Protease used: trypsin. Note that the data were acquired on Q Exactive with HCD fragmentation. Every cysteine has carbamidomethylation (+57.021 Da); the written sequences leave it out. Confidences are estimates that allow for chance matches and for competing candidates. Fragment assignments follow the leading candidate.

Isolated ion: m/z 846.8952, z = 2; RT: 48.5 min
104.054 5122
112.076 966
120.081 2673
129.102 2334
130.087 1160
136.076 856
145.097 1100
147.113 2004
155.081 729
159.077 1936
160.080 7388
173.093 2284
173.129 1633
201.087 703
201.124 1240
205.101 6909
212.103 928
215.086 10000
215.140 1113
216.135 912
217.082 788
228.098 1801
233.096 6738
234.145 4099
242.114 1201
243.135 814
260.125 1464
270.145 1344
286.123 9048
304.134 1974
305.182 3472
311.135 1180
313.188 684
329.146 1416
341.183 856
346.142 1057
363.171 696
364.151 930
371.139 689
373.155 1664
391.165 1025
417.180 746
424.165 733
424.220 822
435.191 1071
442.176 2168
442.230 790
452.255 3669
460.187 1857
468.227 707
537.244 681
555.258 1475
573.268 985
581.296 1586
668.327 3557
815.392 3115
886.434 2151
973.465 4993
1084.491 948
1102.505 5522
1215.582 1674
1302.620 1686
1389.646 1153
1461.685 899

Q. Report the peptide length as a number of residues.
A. Number of residues: 16.

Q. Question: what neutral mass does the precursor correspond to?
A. (m/z − 1.00728) × 2 = 1691.776 Da.

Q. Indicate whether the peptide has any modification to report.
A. Modifications to report: none.

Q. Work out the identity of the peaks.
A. 147.113 (y1), 234.145 (y2), 305.182 (y3), 452.255 (y4), 581.296 (y5), 668.327 (y6), 815.392 (y7), 886.434 (y8), 973.465 (y9), 1102.505 (y10), 1215.582 (y11), 1302.620 (y12), 1389.646 (y13), 233.096 (b2), 304.134 (b3), 391.165 (b4), 129.102 (y1-H2O), 130.087 (y1-NH3), 216.135 (y2-H2O), 1084.491 (y10-H2O), 215.086 (b2-H2O), 286.123 (b3-H2O), 373.155 (b4-H2O), 460.187 (b5-H2O), 573.268 (b6-H2O), 205.101 (a2), 363.171 (a4), 145.097 (int. TA-CO), 155.081 (int. TA-H2O), 159.077 (int. AS), 173.093 (int. TA), 173.129 (int. SI-CO), 201.124 (int. SI), 215.140 (int. IE-CO), 217.082 (int. ES), 242.114 (int. TAS-H2O), 243.135 (int. IE), 260.125 (int. TAS), 346.142 (int. FSE-H2O), 364.151 (int. FSE), 435.191 (int. ESAF), 104.054 (imm M), 120.081 (imm F)

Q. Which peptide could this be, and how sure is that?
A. MTASSIESAFSEFASK - 0.99

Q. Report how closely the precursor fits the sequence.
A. We calculate m/z 846.8929, so the error is +2.7 ppm.

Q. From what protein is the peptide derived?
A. Transferrin receptor protein 1 (tfr1a, A0A1S3QWQ7), residues 143 to 158.

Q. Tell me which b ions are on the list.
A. b2, b3 and b4.

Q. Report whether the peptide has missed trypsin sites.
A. No missed cleavages.